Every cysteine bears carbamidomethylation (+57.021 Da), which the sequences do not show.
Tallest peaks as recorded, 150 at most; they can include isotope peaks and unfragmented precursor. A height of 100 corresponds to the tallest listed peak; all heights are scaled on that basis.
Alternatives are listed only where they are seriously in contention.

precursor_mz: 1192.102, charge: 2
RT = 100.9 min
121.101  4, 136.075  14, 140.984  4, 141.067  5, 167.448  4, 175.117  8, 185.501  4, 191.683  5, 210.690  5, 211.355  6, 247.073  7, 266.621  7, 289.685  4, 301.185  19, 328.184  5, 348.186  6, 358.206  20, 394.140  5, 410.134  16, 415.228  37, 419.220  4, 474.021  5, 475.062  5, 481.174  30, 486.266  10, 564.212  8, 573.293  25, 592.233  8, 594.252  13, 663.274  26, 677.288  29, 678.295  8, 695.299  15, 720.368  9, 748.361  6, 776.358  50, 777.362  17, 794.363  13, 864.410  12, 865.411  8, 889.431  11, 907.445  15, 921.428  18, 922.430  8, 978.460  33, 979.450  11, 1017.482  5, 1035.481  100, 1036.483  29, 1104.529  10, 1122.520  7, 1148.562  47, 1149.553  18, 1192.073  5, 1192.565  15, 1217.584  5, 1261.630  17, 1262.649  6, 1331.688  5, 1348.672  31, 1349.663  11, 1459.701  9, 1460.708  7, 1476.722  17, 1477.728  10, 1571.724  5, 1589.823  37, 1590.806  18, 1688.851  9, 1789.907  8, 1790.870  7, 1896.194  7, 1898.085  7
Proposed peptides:
1. DMYALTVLQSLLGGGGSFSAGGPGK	99%
PTMs: none
Cleavages seen: 20 of 24
Source protein: Alpha-MPP (AXG93_2931s1140, A0A176VX73)
Protein positions: 331-355
Taxon: Marchantia polymorpha
Observed mass: 2382.189 Da
Stretches of unproven order: D1-M2, G16-S17, P23-K25
Peak identities:
mz,ion
136.075,Imm-Y
247.073,b2
301.185,y3
348.186,YAL internal
358.206,y4
410.134,b3
415.228,y5
481.174,b4
486.266,y6
573.293,y7
594.252,b5
677.288,b6-H2O
678.295,b6-H2O+i
695.299,b6
720.368,y8
776.358,b7-H2O
777.362,b7-H2O+i
794.363,b7
864.410,y10
865.411,y10+i
889.431,b8-H2O
907.445,b8
921.428,y11
922.430,y11+i
978.460,y12
1017.482,y13-H2O
1035.481,y13
1036.483,y13+i
1104.529,b10-H2O
1122.520,b10
1148.562,y14
1261.630,y15
1331.688,b12-NH3
1348.672,y16
1459.701,y17-NH3
1460.708,y17-NH3+i
1476.722,y17
1477.728,y17+i
1589.823,y18
1688.851,y19
1789.907,y20

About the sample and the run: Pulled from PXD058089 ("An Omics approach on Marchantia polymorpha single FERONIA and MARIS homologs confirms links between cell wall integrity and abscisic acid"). Material from Marchantia polymorpha was analysed. Recorded for this sample: run type: fraction series; material: thallus with rhizoids; pooled conditions: Tak-1, Tak-2, Mpfer-1, Mpmri-1; extract: strong cation exchange fractionation; fraction: SCX fraction 8. The enzyme used for digestion was trypsin. Acquisition: HCD on Q Exactive Plus.